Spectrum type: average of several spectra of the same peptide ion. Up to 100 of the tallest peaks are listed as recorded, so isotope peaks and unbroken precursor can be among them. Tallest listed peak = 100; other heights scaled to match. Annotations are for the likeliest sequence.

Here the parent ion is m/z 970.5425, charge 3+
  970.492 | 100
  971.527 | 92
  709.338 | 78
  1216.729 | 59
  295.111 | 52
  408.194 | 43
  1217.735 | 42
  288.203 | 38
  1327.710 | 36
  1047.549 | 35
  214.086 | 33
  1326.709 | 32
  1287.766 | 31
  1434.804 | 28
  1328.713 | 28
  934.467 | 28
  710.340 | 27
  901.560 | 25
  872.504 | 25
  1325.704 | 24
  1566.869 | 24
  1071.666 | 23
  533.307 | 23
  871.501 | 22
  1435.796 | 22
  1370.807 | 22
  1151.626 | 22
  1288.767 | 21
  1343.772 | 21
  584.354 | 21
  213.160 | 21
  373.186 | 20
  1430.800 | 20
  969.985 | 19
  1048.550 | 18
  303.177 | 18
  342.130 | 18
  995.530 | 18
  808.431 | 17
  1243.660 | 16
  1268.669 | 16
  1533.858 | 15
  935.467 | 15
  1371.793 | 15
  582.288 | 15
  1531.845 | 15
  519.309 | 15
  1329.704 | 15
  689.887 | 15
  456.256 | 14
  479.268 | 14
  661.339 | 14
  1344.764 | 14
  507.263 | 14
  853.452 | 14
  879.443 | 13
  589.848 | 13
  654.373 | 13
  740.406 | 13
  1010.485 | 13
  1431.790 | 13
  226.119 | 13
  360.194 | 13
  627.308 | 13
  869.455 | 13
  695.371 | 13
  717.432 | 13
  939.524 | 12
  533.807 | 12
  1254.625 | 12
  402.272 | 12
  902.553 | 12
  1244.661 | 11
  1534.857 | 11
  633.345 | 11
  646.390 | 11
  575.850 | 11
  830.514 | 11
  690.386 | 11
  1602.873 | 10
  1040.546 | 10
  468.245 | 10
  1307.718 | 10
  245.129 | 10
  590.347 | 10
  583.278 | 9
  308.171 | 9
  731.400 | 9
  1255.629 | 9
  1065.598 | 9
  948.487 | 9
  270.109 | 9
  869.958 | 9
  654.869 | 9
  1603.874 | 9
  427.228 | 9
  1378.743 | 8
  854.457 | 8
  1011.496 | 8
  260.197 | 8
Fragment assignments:
260.20,y2
402.27,y4
646.39,y6
717.43,y7
830.51,y8
901.56,y9
1071.67,y11
1343.77,y14
1430.80,y15
1531.85,y16
1602.87,y17
456.26,b4
584.35,b5
853.45,b8
427.23,b8^2+
1065.60,b10
533.31,b10^2+
589.85,b11^2+
1307.72,b12
654.37,b12^2+
1378.74,b13
689.89,b13^2+
740.41,b14^2+
1566.87,b15
869.46,b17^2+
948.49,b19^2+
1040.55,b21^2+
1325.70,b27^2+
468.25,b9-NH3^2+
731.40,b14-H2O^2+
270.11,int PGD
533.81,b10^2+ isotope
590.35,b11^2+ isotope
654.87,b12^2+ isotope
690.39,b13^2+ isotope
854.46,b8 isotope
869.96,b17^2+ isotope
902.55,y9 isotope
1344.76,y14 isotope
1431.79,y15 isotope
1603.87,y17 isotope
Top hit: RGEIKPGDVLIEATSGNTGIALAMIAALK (prob. 99%)
PTMs: none
Formula: C127H221N35O40S
Matched intensity: 28%
Order not shown by the fragments: R1-I4, P6-D8, V9-L10, G16-N17, M24-I25, L28-K29

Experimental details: Derived from Escherichia coli. Tandem mass spectra were obtained by HCD.